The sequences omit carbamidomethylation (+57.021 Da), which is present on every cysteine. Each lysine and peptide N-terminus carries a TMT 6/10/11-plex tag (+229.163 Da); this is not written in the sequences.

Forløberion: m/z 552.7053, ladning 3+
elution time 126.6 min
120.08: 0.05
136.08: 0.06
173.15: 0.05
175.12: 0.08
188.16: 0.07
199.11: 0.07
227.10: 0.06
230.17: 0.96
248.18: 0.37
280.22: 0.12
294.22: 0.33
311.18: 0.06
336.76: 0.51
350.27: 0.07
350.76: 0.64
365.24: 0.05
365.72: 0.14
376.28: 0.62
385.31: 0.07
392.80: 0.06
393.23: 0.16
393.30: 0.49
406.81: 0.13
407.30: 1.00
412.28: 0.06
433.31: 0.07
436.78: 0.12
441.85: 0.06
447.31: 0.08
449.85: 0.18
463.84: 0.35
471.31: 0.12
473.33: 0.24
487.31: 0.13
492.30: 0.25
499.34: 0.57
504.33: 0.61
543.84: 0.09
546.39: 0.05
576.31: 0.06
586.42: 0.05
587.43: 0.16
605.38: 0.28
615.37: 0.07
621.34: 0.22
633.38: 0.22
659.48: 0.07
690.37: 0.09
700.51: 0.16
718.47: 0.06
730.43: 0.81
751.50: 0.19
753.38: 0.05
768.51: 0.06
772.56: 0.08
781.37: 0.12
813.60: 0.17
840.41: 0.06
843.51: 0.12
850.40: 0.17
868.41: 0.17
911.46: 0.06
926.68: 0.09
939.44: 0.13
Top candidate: KIILPEGAK
Match probability: 0.99
Molecular formula: C69[13C]12H141N14[15N]3O18; Cleavages seen: 8 of 8; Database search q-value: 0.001; Source protein: Dolichyl-diphosphooligosaccharide--protein glycosyltransferase subunit 1 (RPN1, P04843); Residues: 371-379; Protein's organism: Homo sapiens; Neutral mass: 1655.094 Da; Specificity: one end was not made by the enzyme; Stretches of unproven order: none
Annotated peaks: 376.28 y(1), 447.31 y(2), 504.33 y(3), 633.38 y(4), 730.43 y(5), 365.72 y(5)(2+), 843.51 y(6), 587.43 b(1), 294.22 b(1)(2+), 700.51 b(2), 350.76 b(2)(2+), 813.60 b(3), 407.30 b(3)(2+), 926.68 b(4), 463.84 b(4)(2+), 487.31 y(3)-NH3, 615.37 y(4)-H2O, 199.11 int(PE-CO), 227.10 int(PE), 230.17 cleaved tag

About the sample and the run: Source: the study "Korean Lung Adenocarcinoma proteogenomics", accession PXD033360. Organism of origin: Homo sapiens. Conditions of this sample: material: lung tissue; clinical group: never-smoker lung adenocarcinoma without EGFR or ALK alteration; extract: tryptic peptides, high-pH reversed-phase fraction, global proteome; fraction: 24. The sample was digested using trypsin. Mass spectrometer: Q Exactive. Fragmentation method: HCD.